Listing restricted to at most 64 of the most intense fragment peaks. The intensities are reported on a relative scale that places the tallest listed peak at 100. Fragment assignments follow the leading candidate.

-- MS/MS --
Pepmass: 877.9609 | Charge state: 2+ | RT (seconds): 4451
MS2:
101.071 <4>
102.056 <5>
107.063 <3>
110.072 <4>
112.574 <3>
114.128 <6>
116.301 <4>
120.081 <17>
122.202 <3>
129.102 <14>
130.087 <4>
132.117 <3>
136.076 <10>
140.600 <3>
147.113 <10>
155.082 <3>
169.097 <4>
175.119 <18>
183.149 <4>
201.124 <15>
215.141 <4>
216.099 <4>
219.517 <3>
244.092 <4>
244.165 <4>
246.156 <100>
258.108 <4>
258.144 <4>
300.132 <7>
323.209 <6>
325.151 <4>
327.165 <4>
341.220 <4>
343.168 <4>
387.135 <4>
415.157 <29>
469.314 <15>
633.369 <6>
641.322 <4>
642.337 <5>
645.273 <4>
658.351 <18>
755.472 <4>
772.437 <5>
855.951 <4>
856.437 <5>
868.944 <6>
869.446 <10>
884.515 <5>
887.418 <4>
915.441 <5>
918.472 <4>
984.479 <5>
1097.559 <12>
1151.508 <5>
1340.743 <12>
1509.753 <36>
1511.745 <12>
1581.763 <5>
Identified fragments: y1 (175.119), y2 (246.156), y6 (658.351), y8 (884.515), y13 (1340.743), b2 (300.132), b3 (415.157), b9 (984.479), b10 (1097.559), b14 (1509.753), y3-H2O (343.168), y6-NH3 (641.322), y12-H2O(2+) (633.369), p-H2O(2+) (868.944), p-NH3(2+) (869.446), int. LS (201.124), int. GTG (216.099), immonium Q (101.071)
Proposed peptides:
  [Formyl]-RDDGTGQLLLPLSDAR (very low, 35%)

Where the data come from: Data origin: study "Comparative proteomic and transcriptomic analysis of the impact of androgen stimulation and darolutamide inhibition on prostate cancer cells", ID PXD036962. Species sampled: Homo sapiens. Conditions of this sample: strain: VCaP; material: prostate cancer cell line. Peptides were produced with trypsin as the protease. Fragment spectra were generated by HCD and measured on Q Exactive Plus.